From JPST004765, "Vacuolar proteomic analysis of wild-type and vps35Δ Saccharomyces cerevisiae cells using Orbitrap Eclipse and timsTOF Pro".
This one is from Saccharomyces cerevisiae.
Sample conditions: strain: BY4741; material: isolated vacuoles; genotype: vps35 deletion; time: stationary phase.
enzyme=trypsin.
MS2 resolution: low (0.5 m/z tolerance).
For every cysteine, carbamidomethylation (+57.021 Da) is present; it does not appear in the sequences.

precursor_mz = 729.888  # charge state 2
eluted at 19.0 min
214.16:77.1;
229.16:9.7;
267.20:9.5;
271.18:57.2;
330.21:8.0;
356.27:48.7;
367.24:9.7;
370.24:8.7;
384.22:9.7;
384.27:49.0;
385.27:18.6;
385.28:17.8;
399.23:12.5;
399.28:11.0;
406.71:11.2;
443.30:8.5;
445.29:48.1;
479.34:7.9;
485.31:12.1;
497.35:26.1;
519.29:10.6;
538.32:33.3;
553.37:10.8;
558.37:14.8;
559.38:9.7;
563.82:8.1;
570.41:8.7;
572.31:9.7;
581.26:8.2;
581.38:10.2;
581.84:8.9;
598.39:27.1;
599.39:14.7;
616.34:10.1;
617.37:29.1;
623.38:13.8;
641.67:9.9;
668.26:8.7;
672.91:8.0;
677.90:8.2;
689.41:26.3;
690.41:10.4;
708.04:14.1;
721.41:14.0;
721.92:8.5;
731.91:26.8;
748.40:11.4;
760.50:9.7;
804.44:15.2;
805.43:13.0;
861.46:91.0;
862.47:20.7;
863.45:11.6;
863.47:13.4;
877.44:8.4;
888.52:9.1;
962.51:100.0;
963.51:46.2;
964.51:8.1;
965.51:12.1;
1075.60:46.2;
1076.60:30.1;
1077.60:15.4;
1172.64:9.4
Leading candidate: NVGIITGDMLVNGR, confident
Elemental formula: C61H107N19O20S
Monoisotopic mass: 1457.7660 Da
Bond coverage: 10 of 13
Protein match: Protein SNQ2 (SNQ2, P32568)
Protein positions: 906-919
Measured neutral mass: 1457.761 Da
Fragment matches:
* 214.16 = b(2)
* 271.18 = b(3)
* 356.27 = a(4)
* 367.24 = b(4)-NH3
* 384.27 = b(4)
* 445.29 = y(4)
* 479.34 = b(5)-H2O
* 497.35 = b(5)
* 538.32 = y(10)(2+)
* 558.37 = y(5)
* 570.41 = a(6)
* 581.38 = b(6)-NH3
* 598.39 = b(6)
* 623.38 = y(12)(2+)
* 672.91 = y(13)(2+)
* 689.41 = y(6)
* 690.41 = y(6) 13C
* 804.44 = y(7)
* 861.46 = y(8)
* 862.47 = y(8) 13C
* 962.51 = y(9)
* 963.51 = y(9) 13C
* 1075.60 = y(10)
* 1076.60 = y(10) 13C